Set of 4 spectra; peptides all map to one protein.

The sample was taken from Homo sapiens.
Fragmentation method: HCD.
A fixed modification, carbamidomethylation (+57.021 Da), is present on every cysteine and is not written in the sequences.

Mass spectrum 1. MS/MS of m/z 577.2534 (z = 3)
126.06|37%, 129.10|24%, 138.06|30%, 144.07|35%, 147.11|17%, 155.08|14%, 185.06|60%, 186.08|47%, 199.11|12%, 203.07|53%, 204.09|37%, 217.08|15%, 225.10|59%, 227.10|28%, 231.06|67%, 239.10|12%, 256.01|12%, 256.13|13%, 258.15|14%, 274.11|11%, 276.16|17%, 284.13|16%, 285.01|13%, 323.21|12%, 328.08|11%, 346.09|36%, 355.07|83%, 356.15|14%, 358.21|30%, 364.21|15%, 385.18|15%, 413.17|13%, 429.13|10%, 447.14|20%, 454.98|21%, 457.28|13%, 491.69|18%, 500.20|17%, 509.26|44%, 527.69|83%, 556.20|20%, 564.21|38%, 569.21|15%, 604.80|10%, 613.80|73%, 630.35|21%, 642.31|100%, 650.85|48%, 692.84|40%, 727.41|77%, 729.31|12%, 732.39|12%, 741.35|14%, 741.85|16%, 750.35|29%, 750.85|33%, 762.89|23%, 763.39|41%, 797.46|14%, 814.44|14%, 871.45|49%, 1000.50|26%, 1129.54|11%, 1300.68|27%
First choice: DDDTGPEEGSPPKEEK
Certainty: very strong, 99%
Fragment ions:
- y_1, 147.11
- y_2, 276.16
- y_5, 630.35
- y_6, 727.41
- y_6^2, 364.21
- y_7, 814.44
- y_8, 871.45
- y_9, 1000.50
- y_10, 1129.54
- y_11^2, 613.80
- y_12^2, 642.31
- y_13^2, 692.84
- y_14^2, 750.35
- b_2, 231.06
- b_3, 346.09
- b_4, 447.14
- y_1-H2O, 129.10
- y_2-H2O, 258.15
- y_11-H2O^2, 604.80
- y_14-H2O^2, 741.35
- y_14-NH3^2, 741.85
- b_3-H2O, 328.08
- b_4-H2O, 429.13
- a_2, 203.07
- internal TGP, 256.13
- internal DTG, 274.11
- internal GPE, 284.13
- internal PPK, 323.21
- internal PEE, 356.15
- internal TGPE, 385.18
- internal GPEE, 413.17
- internal PEEGS, 500.20
- y_14^2 M+1, 750.85

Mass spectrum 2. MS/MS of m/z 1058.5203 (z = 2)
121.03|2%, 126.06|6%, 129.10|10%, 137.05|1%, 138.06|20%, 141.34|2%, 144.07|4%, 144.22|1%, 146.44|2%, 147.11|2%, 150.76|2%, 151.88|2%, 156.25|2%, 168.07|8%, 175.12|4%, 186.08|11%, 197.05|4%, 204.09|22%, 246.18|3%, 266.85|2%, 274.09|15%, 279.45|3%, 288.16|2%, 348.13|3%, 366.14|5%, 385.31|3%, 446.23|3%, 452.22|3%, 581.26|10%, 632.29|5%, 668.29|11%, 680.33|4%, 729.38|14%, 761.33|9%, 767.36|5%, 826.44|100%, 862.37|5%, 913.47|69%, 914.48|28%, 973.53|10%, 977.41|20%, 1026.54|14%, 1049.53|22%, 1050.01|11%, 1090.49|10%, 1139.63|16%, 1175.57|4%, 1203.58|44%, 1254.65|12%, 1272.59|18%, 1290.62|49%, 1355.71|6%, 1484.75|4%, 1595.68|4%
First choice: KTESGEETDLISPPQEEVK
Certainty: very strong, 99%
Fragment ions:
- y_1, 147.11
- y_2, 246.18
- y_6, 729.38
- y_7, 826.44
- y_8, 913.47
- y_9, 1026.54
- y_10, 1139.63
- y_11, 1254.65
- y_12, 1355.71
- y_13, 1484.75
- b_4, 446.23
- b_6, 632.29
- b_7, 761.33
- b_8, 862.37
- b_9, 977.41
- b_10, 1090.49
- b_11, 1203.58
- b_12, 1290.62
- y_1-H2O, 129.10
- b_12-H2O, 1272.59
- prec-H2O^2, 1049.53
- prec-NH3^2, 1050.01
- internal PPQE, 452.22
- internal PPQEE, 581.26
- internal PPQEEV, 680.33

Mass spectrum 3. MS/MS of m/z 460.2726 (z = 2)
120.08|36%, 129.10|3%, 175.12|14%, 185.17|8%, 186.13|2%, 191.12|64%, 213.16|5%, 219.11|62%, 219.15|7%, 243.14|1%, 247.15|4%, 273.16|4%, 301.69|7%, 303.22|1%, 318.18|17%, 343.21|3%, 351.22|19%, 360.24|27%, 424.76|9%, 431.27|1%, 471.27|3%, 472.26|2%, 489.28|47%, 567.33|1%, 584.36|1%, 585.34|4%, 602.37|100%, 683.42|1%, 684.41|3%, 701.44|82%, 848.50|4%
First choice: AFVLEGKR
Certainty: very strong, 99%
Fragment ions:
- y_1, 175.12
- y_2, 303.22
- y_3, 360.24
- y_4, 489.28
- y_5, 602.37
- y_5^2, 301.69
- y_6, 701.44
- y_6^2, 351.22
- y_7, 848.50
- y_7^2, 424.76
- b_2, 219.11
- b_3, 318.18
- b_4, 431.27
- y_3-NH3, 343.21
- y_4-H2O, 471.27
- y_4-NH3, 472.26
- y_5-H2O, 584.36
- y_5-NH3, 585.34
- y_6-H2O, 683.42
- y_6-NH3, 684.41
- a_2, 191.12
- internal VL-CO, 185.17
- internal GK, 186.13
- internal VL, 213.16
- internal FV-CO, 219.15
- internal LE, 243.14
- internal FV, 247.15
- Imm-F, 120.08

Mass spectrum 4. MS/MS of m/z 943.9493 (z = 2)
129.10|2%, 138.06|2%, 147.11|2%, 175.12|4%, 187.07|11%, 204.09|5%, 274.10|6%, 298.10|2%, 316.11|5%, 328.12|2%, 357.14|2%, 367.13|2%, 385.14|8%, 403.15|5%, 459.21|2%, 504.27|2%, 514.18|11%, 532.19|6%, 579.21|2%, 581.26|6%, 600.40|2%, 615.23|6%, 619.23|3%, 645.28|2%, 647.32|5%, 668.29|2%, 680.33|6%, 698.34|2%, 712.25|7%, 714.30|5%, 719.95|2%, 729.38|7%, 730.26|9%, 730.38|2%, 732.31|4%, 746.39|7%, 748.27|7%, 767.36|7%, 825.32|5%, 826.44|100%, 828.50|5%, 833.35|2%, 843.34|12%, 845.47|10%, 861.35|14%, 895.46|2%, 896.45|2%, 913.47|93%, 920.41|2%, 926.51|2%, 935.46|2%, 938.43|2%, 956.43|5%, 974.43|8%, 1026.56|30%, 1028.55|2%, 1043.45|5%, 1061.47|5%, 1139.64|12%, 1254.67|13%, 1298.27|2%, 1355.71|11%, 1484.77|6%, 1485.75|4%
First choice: ESGEETDLISPPQEEVK
Certainty: very strong, 99%
Fragment ions:
- y_1, 147.11
- y_4, 504.27
- y_6, 729.38
- y_7, 826.44
- y_8, 913.47
- y_9, 1026.56
- y_10, 1139.64
- y_11, 1254.67
- y_12, 1355.71
- y_13, 1484.77
- b_4, 403.15
- b_5, 532.19
- b_7, 748.27
- b_8, 861.35
- b_9, 974.43
- b_10, 1061.47
- y_1-H2O, 129.10
- y_8-H2O, 895.46
- y_8-NH3, 896.45
- b_4-H2O, 385.14
- b_5-H2O, 514.18
- b_6-H2O, 615.23
- b_7-H2O, 730.26
- b_8-H2O, 843.34
- b_9-H2O, 956.43
- b_10-H2O, 1043.45
- a_8, 833.35
- internal GE, 187.07
- internal GEE-H2O, 298.10
- internal GEE, 316.11
- internal ETDL, 459.21
- internal PPQEE, 581.26
- internal PPQEEV, 680.33

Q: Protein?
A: Trans-Golgi network integral membrane protein 2 (TGOLN2, O43493).

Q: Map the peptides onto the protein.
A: KTESGEETDLISPPQEEVK (295-313), ESGEETDLISPPQEEVK (297-313), DDDTGPEEGSPPKEEK (328-343), AFVLEGKR (411-418).

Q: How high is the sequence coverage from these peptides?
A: Of the 437 residues in the protein, the peptides cover 43, or 10%.